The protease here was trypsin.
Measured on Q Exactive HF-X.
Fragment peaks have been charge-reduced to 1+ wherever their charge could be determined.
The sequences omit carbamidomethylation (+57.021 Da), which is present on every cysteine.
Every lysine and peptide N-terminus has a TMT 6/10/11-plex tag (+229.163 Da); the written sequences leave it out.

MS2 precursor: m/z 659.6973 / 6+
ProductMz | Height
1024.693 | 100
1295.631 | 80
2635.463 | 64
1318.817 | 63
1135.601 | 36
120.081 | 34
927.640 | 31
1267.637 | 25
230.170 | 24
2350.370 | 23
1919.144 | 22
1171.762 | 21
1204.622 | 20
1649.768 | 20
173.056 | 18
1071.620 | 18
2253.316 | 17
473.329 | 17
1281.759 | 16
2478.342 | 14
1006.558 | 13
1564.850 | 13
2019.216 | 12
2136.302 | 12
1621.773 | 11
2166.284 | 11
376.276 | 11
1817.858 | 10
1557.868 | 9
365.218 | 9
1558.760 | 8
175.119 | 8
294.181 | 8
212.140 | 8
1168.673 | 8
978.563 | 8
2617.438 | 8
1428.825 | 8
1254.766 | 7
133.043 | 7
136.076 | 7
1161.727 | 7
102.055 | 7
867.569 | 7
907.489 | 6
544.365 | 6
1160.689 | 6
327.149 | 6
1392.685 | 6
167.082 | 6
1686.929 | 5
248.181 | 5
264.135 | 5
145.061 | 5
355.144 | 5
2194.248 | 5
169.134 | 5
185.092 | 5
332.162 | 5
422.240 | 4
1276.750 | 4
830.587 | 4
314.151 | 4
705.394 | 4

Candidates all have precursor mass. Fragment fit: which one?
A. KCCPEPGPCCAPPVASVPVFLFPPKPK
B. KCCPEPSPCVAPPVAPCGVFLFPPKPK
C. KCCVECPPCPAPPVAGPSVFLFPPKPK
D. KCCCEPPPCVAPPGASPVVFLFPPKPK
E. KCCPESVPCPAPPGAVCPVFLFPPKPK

Best fit: C

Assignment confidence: 99%
Peak annotations:
* 1024.69 = y5
* 1295.63 = b6
* 1135.60 = b5
* 120.08 = F immonium
* 927.64 = y4
* 1267.64 = a6
* 230.17 = whole tag
* 1171.76 = y6
* 1649.77 = b9
* 473.33 = y2
* 1006.56 = b4
* 2136.30 = y16
* 1621.77 = a9
* 376.28 = y1
* 1817.86 = b11
* 365.22 = int APPV
* 294.18 = int PPV
* 978.56 = a4
* 133.04 = C(cam) immonium
* 102.06 = E immonium
* 907.49 = b3
* 1392.69 = b7
* 167.08 = int PS-H2O
* 355.14 = int CPP
* 185.09 = int PS
* 422.24 = int PPVAG
* 830.59 = y3